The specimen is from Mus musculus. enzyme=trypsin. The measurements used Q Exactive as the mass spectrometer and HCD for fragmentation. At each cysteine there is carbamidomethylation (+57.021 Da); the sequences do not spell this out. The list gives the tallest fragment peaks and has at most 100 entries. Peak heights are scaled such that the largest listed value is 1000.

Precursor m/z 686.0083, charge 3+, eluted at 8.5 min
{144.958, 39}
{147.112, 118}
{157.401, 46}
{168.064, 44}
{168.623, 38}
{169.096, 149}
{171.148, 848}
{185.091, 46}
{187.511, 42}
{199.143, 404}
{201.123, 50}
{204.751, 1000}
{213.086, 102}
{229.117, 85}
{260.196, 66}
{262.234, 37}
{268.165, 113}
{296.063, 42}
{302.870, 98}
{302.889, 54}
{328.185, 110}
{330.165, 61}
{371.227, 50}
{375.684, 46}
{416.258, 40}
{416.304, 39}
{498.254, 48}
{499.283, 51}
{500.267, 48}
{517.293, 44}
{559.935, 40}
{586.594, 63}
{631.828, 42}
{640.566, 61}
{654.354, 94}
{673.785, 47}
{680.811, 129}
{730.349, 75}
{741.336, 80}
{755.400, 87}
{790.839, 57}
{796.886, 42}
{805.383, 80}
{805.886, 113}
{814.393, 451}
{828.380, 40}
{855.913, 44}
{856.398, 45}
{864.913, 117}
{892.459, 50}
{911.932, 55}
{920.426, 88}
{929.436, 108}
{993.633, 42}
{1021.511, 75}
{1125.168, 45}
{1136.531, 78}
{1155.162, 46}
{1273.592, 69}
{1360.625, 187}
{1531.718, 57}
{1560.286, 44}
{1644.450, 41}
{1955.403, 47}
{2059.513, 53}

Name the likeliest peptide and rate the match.
VVETPAVSHDEHTHQEIK
Match confidence: secure, 99%
Next best: none close

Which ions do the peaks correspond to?
mz,ion
147.112,y_1
260.196,y_2
517.293,y_4
654.354,y_5
755.400,y_6
892.459,y_7
1021.511,y_8
1136.531,y_9
1273.592,y_10
1360.625,y_11
680.811,y_11 2+
730.349,y_12 2+
814.393,y_14 2+
864.913,y_15 2+
929.436,y_16 2+
199.143,b_2
328.185,b_3
371.227,y_3-H2O
499.283,y_4-H2O
500.267,y_4-NH3
805.383,y_14-H2O 2+
805.886,y_14-NH3 2+
855.913,y_15-H2O 2+
856.398,y_15-NH3 2+
920.426,y_16-H2O 2+
171.148,a_2
169.096,int PA
201.123,int VE-CO
229.117,int VE
268.165,int PAV
330.165,int VET